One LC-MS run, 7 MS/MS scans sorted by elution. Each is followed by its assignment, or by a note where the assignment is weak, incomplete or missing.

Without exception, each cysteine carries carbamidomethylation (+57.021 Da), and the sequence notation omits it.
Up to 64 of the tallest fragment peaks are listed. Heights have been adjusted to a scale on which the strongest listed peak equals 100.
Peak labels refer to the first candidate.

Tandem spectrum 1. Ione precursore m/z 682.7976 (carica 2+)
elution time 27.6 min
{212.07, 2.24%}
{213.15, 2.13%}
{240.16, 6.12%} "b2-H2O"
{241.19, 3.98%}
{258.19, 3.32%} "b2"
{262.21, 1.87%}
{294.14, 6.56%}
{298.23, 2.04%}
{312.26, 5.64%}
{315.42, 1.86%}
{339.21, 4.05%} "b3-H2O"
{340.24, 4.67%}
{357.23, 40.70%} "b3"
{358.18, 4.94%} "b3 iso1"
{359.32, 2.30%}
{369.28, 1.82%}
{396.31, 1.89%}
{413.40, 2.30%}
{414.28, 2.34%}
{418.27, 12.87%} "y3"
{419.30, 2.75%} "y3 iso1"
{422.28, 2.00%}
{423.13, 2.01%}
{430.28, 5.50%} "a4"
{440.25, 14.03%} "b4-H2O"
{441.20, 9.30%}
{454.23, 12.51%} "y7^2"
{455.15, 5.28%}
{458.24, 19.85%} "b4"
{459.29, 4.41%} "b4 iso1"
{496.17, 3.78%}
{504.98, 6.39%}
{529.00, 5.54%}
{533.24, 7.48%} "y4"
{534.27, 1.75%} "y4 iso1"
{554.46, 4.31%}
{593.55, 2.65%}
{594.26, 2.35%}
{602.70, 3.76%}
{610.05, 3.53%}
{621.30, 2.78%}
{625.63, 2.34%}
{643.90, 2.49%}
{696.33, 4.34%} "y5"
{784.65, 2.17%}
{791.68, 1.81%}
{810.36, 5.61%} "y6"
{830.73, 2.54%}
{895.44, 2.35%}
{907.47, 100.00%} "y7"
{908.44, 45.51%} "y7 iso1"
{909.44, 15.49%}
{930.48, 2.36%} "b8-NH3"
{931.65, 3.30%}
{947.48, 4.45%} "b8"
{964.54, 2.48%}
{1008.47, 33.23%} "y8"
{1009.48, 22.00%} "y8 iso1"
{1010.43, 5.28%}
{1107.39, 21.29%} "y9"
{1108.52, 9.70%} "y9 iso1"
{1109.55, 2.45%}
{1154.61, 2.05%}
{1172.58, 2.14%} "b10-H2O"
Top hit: CPVTPNYDQDR
ID confidence: 99%
Modified residues: only the fixed ones
Cleavages seen: 7 of 10
Observed mass: 1363.581 Da

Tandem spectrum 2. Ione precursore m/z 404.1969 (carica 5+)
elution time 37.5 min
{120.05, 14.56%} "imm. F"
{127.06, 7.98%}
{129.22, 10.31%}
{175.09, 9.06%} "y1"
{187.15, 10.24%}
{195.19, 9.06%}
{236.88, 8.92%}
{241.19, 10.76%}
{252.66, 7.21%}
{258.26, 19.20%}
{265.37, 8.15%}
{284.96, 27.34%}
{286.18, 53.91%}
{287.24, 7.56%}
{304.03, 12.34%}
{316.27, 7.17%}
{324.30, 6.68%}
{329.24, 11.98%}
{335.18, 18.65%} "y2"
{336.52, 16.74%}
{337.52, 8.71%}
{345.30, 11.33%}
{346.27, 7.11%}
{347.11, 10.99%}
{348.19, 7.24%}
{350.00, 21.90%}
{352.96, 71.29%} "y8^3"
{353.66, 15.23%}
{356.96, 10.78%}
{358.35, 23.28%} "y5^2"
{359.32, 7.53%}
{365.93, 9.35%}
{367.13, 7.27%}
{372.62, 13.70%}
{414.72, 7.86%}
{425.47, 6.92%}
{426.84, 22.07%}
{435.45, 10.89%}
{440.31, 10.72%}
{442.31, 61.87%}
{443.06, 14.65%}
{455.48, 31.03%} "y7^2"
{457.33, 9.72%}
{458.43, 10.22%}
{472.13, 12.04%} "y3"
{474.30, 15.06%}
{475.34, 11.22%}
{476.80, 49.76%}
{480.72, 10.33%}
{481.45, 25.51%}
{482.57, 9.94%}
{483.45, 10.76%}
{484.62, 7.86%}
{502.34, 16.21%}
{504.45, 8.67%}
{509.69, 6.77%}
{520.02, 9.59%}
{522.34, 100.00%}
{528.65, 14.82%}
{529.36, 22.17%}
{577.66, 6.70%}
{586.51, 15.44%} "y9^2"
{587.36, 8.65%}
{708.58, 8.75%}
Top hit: GLRNQKFDFGHWGHCR as its M+2 isotope
ID confidence: 45%
Other possibilities: GLRN(deam)QKFDFGHWGHCR as its M+1 isotope - 45%; GLRNQ(deam)KFDFGHWGHCR as its M+1 isotope - 5%
Observed mass: 2015.948 Da (M+2 peak)

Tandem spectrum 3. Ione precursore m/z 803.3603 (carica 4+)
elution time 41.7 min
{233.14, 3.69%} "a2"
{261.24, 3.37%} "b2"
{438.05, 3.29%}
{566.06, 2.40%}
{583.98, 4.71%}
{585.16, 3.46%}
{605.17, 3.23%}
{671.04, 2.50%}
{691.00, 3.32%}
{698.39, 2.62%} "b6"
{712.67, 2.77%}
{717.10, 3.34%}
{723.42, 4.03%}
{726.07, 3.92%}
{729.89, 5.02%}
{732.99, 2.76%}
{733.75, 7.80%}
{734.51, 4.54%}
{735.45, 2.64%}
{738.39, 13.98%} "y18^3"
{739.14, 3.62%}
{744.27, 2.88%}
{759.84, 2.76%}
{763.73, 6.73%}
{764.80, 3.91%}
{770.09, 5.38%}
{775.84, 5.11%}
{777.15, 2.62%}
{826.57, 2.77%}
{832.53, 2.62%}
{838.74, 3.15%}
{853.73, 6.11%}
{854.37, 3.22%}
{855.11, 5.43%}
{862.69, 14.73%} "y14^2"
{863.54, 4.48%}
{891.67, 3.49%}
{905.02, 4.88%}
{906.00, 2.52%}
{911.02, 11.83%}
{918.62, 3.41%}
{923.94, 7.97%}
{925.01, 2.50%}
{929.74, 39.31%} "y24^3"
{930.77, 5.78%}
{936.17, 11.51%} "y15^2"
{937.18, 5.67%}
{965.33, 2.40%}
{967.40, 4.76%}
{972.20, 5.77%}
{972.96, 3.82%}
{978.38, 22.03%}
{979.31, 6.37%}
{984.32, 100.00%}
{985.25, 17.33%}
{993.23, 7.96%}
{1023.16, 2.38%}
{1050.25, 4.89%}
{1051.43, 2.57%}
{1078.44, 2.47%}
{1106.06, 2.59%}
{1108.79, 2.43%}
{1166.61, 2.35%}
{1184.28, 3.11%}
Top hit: FIYGGCQGNNNNFQSENVCKDICSQKK as its M+1 isotope
ID confidence: 60%
Other possibilities: FIYGGCQGNNNN(deam)FQSENVCKDICSQKK - 5%; FIYGGCQGNNN(deam)NFQSENVCKDICSQKK - 5%; FIYGGCQGNN(deam)NNFQSENVCKDICSQKK - 5%
Observed mass: 3209.412 Da (M+1 peak)

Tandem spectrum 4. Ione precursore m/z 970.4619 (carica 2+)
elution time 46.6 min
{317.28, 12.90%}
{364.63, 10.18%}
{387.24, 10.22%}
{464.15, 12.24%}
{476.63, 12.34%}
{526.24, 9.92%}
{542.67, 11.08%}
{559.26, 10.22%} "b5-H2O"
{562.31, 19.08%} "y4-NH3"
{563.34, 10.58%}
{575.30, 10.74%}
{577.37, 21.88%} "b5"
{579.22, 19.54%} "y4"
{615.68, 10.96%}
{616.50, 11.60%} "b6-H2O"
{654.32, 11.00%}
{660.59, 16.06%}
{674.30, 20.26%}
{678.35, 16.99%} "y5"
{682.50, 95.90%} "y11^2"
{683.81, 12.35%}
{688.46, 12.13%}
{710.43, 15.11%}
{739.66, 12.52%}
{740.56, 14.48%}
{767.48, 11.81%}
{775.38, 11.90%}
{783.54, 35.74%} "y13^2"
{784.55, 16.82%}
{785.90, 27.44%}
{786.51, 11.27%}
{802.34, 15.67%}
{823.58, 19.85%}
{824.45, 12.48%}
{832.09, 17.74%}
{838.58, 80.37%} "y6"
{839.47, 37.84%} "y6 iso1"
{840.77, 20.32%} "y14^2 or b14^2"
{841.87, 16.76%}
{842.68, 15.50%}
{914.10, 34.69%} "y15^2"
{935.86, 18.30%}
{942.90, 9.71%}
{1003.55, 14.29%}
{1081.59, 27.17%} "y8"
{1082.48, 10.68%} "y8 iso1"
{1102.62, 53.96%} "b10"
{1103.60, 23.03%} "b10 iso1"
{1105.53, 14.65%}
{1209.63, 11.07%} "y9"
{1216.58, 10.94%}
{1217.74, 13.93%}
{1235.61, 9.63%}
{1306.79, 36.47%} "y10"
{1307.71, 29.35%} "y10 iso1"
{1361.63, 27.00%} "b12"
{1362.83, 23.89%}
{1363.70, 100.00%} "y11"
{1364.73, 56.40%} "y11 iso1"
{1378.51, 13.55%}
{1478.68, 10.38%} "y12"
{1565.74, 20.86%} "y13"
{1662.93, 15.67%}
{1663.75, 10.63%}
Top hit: IFNSDGPQKDCVW(diox)TIK
ID confidence: 85%
Modified residues: dioxidation on W13
Cleavages seen: 10 of 15
Observed mass: 1938.909 Da

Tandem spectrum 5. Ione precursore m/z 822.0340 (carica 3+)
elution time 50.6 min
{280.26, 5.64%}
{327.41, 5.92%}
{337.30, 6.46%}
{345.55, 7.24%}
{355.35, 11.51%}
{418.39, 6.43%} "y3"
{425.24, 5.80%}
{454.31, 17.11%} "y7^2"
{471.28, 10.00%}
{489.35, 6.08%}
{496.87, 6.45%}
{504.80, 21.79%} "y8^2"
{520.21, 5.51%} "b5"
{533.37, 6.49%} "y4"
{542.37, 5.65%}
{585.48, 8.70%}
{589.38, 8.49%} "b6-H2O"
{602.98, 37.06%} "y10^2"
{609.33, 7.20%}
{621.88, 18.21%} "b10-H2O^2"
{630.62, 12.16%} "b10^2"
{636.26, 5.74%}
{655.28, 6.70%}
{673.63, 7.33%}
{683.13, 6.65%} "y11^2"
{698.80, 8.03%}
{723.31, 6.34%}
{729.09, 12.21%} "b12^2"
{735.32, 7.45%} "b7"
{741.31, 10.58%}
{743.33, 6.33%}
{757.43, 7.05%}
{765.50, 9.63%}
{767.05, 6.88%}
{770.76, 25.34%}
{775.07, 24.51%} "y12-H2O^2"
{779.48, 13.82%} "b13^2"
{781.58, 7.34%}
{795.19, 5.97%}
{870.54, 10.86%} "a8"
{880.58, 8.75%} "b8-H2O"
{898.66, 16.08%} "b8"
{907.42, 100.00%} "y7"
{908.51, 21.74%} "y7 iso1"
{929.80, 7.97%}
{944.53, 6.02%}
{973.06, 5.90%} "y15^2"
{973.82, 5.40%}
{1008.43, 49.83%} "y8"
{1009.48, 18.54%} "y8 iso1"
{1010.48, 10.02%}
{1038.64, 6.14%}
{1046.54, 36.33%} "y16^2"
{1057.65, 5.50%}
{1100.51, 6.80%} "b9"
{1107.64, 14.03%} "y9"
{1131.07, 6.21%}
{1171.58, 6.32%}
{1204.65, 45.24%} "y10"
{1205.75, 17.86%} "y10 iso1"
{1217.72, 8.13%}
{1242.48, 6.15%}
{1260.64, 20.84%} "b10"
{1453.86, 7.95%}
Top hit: EGSVFSKYW(ox)CPVTPNYDQDR
ID confidence: 90%
Modified residues: oxidation on W9
Cleavages seen: 11 of 19
Observed mass: 2463.080 Da

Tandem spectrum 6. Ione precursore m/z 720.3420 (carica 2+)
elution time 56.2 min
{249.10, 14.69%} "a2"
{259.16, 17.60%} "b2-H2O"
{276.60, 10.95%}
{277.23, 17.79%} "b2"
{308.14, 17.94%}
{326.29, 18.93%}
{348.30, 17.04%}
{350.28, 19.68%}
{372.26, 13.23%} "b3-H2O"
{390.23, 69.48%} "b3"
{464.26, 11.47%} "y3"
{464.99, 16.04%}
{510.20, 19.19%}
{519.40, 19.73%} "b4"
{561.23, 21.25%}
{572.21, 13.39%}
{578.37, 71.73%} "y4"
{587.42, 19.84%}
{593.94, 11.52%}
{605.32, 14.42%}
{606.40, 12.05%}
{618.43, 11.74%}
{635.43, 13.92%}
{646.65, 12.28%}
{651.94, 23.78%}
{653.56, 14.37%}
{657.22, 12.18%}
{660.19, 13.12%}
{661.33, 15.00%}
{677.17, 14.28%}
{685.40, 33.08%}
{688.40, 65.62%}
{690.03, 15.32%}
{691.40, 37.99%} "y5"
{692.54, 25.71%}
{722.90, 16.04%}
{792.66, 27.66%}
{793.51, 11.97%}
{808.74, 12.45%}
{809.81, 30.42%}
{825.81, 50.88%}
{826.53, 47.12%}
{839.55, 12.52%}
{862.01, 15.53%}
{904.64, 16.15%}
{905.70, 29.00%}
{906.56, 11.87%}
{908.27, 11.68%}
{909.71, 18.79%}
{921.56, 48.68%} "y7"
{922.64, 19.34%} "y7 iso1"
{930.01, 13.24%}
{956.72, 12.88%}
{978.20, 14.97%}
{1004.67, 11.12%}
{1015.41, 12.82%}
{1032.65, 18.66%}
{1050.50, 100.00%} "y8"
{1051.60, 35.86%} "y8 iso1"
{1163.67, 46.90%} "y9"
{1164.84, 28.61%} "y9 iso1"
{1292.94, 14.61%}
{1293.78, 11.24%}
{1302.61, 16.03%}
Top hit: M(ox)ELEETINVW(diox)K
ID confidence: 90%
Modified residues: oxidation on M1 and dioxidation on W10
Cleavages seen: 6 of 10
Observed mass: 1438.669 Da

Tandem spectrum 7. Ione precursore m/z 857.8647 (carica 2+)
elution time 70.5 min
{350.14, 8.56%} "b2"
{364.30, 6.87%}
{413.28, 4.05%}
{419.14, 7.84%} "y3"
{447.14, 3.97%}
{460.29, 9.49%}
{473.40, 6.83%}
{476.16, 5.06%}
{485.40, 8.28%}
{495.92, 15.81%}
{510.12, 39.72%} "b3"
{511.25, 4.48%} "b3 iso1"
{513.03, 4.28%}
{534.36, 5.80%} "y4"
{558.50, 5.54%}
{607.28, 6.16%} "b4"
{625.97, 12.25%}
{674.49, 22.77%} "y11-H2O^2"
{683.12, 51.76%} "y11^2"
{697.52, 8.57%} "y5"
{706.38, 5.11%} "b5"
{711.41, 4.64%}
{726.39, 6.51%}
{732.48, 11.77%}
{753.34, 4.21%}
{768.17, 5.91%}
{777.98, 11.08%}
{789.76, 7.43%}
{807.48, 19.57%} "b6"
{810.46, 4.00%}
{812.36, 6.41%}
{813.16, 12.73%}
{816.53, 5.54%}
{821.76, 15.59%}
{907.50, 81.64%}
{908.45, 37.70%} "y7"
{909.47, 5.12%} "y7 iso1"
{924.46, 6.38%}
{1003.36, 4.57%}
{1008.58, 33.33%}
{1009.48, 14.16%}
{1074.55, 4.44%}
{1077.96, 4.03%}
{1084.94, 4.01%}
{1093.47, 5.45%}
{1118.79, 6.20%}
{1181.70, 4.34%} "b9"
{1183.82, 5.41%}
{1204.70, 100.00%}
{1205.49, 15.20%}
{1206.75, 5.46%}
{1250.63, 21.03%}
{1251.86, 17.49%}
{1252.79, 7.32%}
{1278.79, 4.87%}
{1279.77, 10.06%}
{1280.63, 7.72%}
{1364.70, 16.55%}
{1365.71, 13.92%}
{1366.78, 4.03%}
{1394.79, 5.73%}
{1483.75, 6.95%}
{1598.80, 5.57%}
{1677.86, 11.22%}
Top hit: YWCPVTPNYDQ(deam)DR
ID confidence: 95%
Modified residues: deamidation on Q11
Cleavages seen: 8 of 12
Observed mass: 1713.715 Da

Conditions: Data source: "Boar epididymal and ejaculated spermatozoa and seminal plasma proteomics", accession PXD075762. Derived from Sus scrofa domesticus. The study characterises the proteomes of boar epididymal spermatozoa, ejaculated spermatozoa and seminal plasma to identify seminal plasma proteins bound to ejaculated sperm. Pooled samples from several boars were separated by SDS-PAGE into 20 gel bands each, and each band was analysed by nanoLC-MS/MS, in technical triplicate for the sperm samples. Recorded for this sample: strain: Pietrain; material: ejaculated spermatozoa; health: mature fertile; fraction: gel band 18; extract: SDS extraction, SDS-PAGE in-gel tryptic digest. Enzyme used for proteolysis: trypsin. The fragmentation method was CID, and the measurements were made on LTQ Orbitrap Velos. The fragment scans are low resolution (about ±0.5 m/z).